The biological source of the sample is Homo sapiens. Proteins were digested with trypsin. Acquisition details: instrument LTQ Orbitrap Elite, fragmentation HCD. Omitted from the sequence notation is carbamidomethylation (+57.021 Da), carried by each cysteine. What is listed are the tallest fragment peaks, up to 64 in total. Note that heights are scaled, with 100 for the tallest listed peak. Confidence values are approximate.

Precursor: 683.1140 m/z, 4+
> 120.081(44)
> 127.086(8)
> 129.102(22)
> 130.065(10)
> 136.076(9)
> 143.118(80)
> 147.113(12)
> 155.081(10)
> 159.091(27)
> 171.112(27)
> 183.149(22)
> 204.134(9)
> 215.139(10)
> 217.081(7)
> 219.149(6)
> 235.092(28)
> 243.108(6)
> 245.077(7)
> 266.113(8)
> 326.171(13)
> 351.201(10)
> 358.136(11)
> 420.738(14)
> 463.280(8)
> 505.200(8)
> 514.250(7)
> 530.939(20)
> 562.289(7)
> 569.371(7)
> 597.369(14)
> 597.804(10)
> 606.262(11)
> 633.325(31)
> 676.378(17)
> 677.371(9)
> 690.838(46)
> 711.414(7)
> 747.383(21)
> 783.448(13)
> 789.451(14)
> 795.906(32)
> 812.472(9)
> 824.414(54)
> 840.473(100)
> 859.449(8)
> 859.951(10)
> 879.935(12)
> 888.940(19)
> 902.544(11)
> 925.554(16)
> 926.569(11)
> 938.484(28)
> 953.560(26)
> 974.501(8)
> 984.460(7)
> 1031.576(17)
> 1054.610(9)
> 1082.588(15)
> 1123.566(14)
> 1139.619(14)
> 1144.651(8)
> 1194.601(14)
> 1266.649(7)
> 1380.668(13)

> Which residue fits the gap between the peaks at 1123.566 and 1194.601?
The distance between the peaks is 71.035, which fits the residue mass of alanine (A), 71.037.

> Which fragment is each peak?
147.113 -> y1 +K, 204.134 -> y2 +G, 606.262 -> y5 +NCQ, 326.171 -> y8^3 +TRI, 1123.566 -> y9 +F, 562.289 -> y9^2, 1194.601 -> y10 +A, 597.804 -> y10^2, 633.325 -> y11^2 +A, 1380.668 -> y12 +D, 690.838 -> y12^2, 747.383 -> y13^2 +I, 795.906 -> y14^2 +P, 530.939 -> y14^3, 824.414 -> y15^2 +G, 888.940 -> y16^2 +E, 597.369 -> b5, 783.448 -> b6 +W, 840.473 -> b7 +G, 420.738 -> b7^2, 953.560 -> b8 +I, 1082.588 -> b9 +E, 1139.619 -> b10 +G, 129.102 -> y1-H2O, 879.935 -> y16-H2O^2, 812.472 -> a7, 925.554 -> a8, 1054.610 -> a9, 127.086 -> int GP-CO, 143.118 -> int GI-CO, 155.081 -> int GP, 171.112 -> int GI, 120.081 -> Imm-F, 159.091 -> Imm-W

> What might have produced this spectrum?
  LIRDVWGIEGPIDAAFTRINCQGK [confident, 99%]

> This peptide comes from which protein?
Vitronectin (VTN, P04004), residues 195 to 218.